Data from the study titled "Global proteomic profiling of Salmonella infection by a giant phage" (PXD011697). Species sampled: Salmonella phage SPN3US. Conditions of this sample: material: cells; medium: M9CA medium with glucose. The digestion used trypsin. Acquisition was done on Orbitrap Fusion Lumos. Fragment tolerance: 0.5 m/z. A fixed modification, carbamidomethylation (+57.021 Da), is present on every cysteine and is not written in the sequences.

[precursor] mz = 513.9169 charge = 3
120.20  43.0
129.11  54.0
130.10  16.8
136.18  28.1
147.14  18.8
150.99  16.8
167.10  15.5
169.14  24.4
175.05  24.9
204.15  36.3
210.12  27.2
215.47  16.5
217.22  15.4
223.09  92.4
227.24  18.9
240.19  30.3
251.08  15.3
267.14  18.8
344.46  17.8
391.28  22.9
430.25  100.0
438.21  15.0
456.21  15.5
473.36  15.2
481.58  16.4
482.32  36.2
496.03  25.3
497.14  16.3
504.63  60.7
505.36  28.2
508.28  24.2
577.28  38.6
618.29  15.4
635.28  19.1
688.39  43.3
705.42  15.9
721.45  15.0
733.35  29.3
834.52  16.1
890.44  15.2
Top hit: SYKEPTEQFPEGK [0.99]
Mods: none
Molecular formula: C69H102N16O24
Theoretical neutral mass: 1538.7253 Da
Error: +2.3 ppm
Intensity explained: 49%
Cleavages seen: 9 of 12
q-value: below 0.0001
Explained peaks:
* 120.20 = immonium F
* 129.11 = y1-H2O
* 136.18 = immonium Y
* 147.14 = y1
* 167.10 = y3²⁺
* 204.15 = y2
* 223.09 = a2
* 251.08 = b2
* 430.25 = y4
* 473.36 = b8-H2O²⁺
* 482.32 = b8²⁺
* 508.28 = b4
* 577.28 = y5
* 705.42 = y6
* 834.52 = y7